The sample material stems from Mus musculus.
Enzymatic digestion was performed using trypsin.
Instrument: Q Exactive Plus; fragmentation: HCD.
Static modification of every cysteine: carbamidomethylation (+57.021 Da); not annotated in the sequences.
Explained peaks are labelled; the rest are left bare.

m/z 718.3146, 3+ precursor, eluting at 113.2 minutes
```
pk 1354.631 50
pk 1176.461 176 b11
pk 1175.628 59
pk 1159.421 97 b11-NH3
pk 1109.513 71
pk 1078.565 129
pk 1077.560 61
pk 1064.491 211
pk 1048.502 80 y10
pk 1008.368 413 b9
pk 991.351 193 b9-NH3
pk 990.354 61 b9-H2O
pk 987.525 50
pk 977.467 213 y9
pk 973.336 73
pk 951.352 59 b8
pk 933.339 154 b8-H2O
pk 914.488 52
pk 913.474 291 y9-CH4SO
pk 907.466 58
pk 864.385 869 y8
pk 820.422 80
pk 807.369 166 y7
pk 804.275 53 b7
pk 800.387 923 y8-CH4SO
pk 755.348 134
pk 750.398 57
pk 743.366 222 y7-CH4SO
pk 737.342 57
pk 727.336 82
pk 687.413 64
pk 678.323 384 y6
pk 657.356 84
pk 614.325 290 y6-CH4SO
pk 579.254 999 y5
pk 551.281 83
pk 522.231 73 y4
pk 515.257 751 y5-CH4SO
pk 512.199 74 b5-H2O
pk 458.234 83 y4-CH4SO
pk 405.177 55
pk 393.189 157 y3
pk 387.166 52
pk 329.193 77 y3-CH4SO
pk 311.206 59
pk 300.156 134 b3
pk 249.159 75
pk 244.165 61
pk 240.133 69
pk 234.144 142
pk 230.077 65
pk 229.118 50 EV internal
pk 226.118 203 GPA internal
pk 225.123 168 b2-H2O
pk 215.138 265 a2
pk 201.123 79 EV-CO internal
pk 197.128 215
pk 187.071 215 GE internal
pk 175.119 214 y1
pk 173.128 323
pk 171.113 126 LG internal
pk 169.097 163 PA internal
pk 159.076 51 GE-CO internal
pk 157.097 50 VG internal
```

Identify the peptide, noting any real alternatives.
- ELGDDCNFGPALGEVGEAM[+15.9949]R (99%)

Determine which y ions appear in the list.
y1, y3, y4, y5, y6, y7, y8, y9 and y10.